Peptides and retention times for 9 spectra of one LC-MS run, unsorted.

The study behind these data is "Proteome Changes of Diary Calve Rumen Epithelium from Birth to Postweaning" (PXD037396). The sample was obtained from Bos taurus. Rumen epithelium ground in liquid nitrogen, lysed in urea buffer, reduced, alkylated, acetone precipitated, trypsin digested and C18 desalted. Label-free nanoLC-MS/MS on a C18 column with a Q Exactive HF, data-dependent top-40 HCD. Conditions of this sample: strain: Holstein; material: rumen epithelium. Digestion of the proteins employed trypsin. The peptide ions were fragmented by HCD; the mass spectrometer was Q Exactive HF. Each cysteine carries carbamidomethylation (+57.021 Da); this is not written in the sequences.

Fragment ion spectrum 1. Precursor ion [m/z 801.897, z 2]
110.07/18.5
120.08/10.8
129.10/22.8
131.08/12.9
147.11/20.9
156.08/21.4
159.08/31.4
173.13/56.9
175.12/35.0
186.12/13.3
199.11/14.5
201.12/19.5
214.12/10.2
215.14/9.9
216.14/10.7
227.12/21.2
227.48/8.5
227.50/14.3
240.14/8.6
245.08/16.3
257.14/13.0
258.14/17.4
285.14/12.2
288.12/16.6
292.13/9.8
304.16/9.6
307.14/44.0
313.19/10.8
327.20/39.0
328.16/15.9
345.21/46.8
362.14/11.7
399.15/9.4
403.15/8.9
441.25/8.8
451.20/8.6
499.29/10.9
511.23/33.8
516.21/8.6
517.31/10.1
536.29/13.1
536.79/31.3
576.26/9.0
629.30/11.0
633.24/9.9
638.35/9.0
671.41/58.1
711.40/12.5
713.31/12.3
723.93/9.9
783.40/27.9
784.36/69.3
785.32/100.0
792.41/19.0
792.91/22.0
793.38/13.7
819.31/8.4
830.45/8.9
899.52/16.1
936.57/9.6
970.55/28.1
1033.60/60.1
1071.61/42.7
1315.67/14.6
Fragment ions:
y1+ +K: 147.11
y3+ +PT: 345.21
y6+ +PTK: 671.41
y8+ +DL: 899.52
y9+ +A: 970.55
y10+ +T: 1071.61
y12+ +DE: 1315.67
b2+ +SA: 159.08
b3+ +E: 288.12
b4+ +D: 403.15
b6+ +ET: 633.24
b8+ +AD: 819.31
y1-H2O+: 129.10
y3-H2O+: 327.20
a2+: 131.08
prec-NH3++: 793.38
Match: SAEDETADLPTKPTK [99%]
RT (min): 15.6

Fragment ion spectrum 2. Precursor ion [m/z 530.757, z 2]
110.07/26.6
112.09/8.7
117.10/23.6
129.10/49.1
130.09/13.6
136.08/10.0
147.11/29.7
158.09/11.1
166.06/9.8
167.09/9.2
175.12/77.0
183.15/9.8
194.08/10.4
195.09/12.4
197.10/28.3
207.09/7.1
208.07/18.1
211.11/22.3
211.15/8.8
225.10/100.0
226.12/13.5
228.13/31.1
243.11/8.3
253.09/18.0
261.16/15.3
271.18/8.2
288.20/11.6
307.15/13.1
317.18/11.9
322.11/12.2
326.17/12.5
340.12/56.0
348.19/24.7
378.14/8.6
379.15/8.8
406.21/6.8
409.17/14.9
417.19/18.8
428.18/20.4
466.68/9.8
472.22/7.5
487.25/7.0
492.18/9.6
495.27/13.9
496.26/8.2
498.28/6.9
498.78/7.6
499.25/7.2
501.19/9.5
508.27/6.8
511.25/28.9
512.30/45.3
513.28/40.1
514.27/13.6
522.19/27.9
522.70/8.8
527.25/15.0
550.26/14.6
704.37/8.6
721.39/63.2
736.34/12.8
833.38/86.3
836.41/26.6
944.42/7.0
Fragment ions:
y1+ +K: 147.11
y2+ +C: 307.15
y3+ +V: 406.21
y6+ +SDQ: 736.34
y7+ +P: 833.38
y7++: 417.19
b2+ +VQ: 228.13
b5+ +PSD: 527.25
y1-H2O+: 129.10
y1-NH3+: 130.09
y8-NH3+: 944.42
y8-H2O++: 472.22
b2-NH3+: 211.11
a5+: 499.25
QPSD internal: 428.18
Match: VQPSDQVCK [99%]
RT (min): 8.9

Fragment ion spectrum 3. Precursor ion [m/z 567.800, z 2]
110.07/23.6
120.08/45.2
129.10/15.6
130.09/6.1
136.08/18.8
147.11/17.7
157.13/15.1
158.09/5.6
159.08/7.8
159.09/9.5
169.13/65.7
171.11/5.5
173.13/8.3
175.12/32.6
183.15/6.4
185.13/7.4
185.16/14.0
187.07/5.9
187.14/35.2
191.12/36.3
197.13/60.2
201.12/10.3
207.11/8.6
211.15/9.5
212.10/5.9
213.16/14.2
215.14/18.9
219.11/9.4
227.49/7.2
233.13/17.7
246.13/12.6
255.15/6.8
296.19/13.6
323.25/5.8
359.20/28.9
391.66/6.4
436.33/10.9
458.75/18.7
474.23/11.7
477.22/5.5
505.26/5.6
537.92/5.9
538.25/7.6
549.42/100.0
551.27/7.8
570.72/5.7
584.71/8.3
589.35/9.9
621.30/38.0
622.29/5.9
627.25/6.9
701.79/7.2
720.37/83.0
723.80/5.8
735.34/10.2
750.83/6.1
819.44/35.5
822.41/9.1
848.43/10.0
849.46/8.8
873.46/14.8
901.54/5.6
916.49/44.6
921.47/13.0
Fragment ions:
y1+ +R: 175.12
y3+ +SP: 359.20
y4+ +D: 474.23
y5+ +F: 621.30
y6+ +V: 720.37
y7+ +V: 819.44
y8+ +P: 916.49
y8++: 458.75
b2+ +AF: 219.11
y1-NH3+: 158.09
y2-NH3+: 255.15
a2+: 191.12
PVV internal: 296.19
immonium F: 120.08
Match: AFPVVFDSPR [99%]
RT (min): 43.0

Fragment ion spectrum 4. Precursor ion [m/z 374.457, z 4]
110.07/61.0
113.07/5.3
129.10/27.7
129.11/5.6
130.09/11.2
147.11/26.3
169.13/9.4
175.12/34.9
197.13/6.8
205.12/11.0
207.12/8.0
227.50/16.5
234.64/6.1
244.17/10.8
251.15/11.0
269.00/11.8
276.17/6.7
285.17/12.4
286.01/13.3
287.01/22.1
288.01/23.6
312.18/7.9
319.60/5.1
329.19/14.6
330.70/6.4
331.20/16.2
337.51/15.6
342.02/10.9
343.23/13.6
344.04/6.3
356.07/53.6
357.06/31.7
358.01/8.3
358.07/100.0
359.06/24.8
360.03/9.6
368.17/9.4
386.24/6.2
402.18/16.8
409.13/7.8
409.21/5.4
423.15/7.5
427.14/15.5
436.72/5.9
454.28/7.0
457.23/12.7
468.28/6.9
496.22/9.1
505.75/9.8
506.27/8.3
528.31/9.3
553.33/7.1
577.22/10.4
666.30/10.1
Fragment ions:
y1+ +R: 175.12
y2+ +T: 276.17
y3++ +H: 207.12
y7++: 457.23
y8++ +P: 505.75
y8+++: 337.51
b4+: 386.24
b5-NH3+: 468.28
b5-NH3++: 234.64
immonium H: 110.07
immonium R: 129.11
Match: KISGVPEKENHTR [98%]
RT (min): 7.6

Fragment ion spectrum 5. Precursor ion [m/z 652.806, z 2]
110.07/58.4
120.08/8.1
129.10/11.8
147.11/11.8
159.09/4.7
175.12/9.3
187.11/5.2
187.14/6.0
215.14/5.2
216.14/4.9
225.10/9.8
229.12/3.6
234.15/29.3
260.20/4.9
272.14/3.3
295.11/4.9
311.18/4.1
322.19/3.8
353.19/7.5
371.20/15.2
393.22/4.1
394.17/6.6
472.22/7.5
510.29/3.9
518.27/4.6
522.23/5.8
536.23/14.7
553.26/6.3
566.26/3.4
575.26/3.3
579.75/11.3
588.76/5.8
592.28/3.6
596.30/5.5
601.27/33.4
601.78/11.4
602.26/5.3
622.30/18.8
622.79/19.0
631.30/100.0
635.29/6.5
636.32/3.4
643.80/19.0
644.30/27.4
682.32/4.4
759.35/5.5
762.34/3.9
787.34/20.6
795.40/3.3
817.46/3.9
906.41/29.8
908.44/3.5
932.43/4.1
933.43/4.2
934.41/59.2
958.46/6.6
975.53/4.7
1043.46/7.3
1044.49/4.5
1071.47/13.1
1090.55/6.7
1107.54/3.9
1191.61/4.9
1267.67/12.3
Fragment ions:
y1+ +K: 147.11
y2+ +S: 234.15
y3+ +H: 371.20
y4+ +F: 518.27
b2+ +RD: 272.14
b4+ +AE: 472.22
b6+ +EW: 787.34
b6++: 394.17
b7+ +F: 934.41
b8+ +H: 1071.47
b8++: 536.23
b9++ +S: 579.75
y1-H2O+: 129.10
y2-H2O+: 216.14
y3-H2O+: 353.19
a6+: 759.35
a7+: 906.41
a8+: 1043.46
prec-H2O++: 643.80
HS internal: 225.10
immonium H: 110.07
immonium F: 120.08
immonium W: 159.09
prec-H2O++ iso1: 644.30
Match: RDAEEWFHSK [99%]
RT (min): 19.4

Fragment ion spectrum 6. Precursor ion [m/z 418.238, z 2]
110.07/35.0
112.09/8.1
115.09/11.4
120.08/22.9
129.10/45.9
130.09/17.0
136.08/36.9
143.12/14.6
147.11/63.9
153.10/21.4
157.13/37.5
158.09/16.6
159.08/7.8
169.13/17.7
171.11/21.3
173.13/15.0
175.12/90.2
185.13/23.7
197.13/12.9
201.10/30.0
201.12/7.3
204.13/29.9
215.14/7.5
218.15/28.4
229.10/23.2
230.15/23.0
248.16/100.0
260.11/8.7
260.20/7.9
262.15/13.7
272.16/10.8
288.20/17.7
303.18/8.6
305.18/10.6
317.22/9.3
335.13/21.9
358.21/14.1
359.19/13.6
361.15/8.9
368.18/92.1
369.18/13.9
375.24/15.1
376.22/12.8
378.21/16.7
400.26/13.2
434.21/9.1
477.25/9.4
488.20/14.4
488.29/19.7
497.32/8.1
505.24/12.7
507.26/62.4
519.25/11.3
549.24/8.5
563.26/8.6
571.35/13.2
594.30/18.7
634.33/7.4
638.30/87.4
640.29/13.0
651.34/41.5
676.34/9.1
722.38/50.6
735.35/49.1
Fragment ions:
y1+ +K: 147.11
y2+ +A: 218.15
y3+ +V: 317.22
y6+ +YGN: 651.34
y7+ +A: 722.38
b2+ +IA: 185.13
b5+ +YGN: 519.25
y1-H2O+: 129.10
y1-NH3+: 130.09
y2-NH3+: 201.12
a2+: 157.13
YGN internal: 335.13
immonium Y: 136.08
Match: IAYGNVAK [98%]
Probable co-eluting peptide: VPMMQTK [z=2] - b2+ 197.13, y2+ 248.16, y3+ 376.22, y4+ 507.26, y5+ 638.30, y6+ 735.35
RT (min): 14.2

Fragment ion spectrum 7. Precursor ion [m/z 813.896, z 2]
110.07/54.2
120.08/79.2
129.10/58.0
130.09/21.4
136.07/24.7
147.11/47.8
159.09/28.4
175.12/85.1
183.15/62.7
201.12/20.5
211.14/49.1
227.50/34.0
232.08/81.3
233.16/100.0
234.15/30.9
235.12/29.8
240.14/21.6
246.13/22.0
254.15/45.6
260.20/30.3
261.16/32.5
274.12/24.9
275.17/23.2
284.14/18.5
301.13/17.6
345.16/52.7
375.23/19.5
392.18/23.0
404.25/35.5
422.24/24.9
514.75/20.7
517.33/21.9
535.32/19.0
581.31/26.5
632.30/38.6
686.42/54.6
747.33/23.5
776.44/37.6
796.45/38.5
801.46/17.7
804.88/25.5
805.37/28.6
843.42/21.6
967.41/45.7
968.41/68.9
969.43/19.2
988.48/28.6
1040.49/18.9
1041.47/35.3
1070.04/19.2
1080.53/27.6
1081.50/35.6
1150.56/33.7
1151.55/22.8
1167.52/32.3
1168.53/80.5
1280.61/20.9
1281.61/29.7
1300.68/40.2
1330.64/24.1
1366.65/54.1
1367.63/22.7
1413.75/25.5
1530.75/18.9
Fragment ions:
y1+ +K: 147.11
y2+ +S: 234.15
y4+ +GI: 404.25
y5+ +L: 517.33
y7+ +CV: 776.44
y10+ +DCV: 1150.56
y12+ +SE: 1366.65
b2+ +FL: 261.16
y1-H2O+: 129.10
y1-NH3+: 130.09
a2+: 233.16
prec-H2O++: 804.88
prec-NH3++: 805.37
immonium F: 120.08
Match: FLSEDCVCVLGISK [99%]
RT (min): 45.8

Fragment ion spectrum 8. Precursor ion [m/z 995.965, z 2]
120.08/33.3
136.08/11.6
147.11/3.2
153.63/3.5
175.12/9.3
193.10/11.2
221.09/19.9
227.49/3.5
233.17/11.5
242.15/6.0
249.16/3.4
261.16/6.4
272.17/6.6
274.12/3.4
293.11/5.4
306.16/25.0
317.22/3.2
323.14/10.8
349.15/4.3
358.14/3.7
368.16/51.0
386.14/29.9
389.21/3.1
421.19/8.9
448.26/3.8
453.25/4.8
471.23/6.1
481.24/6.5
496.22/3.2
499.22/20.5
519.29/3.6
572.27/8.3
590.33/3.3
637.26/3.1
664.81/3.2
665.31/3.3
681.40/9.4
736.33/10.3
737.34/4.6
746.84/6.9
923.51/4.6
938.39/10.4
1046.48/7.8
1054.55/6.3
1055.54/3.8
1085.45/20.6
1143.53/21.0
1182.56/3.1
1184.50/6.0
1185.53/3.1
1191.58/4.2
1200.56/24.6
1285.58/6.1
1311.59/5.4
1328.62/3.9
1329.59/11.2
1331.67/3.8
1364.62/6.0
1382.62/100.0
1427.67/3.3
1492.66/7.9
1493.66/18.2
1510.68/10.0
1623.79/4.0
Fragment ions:
y1+ +R: 175.12
y2+ +M: 306.16
y3+ +D: 421.19
y5+ +TD: 637.26
y6+ +V: 736.33
y8+ +SD: 938.39
y9+ +F: 1085.45
y11+ +TV: 1285.58
y12+ +P: 1382.62
y13+ +Q: 1510.68
b2+ +GY: 221.09
b3+ +F: 368.16
b4+ +I: 481.24
y12-H2O+: 1364.62
y13-H2O+: 1492.66
y13-NH3+: 1493.66
y13-H2O++: 746.84
a2+: 193.10
FI-CO internal: 233.17
IQ internal: 242.15
FI internal: 261.16
FIQ internal: 389.21
immonium F: 120.08
immonium Y: 136.08
Match: GYFIQPTVFSDVTDDMR [99%]
RT (min): 54.0

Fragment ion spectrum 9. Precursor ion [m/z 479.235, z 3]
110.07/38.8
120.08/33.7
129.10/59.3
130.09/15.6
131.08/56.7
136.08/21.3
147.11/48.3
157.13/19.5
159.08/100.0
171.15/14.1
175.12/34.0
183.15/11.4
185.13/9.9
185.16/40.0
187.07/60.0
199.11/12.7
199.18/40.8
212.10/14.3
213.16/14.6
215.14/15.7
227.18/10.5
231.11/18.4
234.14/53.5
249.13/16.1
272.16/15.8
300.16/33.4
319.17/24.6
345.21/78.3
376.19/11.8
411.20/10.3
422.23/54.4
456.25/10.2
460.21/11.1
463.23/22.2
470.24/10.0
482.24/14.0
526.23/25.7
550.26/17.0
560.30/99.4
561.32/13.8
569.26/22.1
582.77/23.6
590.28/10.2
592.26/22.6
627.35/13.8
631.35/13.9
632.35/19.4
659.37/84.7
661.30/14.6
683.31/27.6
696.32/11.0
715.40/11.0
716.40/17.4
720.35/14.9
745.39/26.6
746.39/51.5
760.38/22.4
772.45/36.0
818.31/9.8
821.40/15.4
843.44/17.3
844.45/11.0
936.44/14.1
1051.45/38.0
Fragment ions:
y1+ +K: 147.11
y2+ +S: 234.14
y5+ +DQD: 592.26
y6+ +K: 720.35
y7+ +T: 821.40
y7++: 411.20
y8+ +D: 936.44
y9+ +D: 1051.45
y9++: 526.23
y10++ +L: 582.77
b2+ +SA: 159.08
b3+ +L: 272.16
b8+: 844.45
y1-H2O+: 129.10
y1-NH3+: 130.09
y4-NH3+: 460.21
a2+: 131.08
Match: SALLDDTKDQDSK [99%]
Probable co-eluting peptide: DALVSQPTK [z=2] - b2+ 187.07, b3+ 300.16, y3+ 345.21, y5+ 560.30, y6+ 659.37, y7+ 772.45
RT (min): 13.1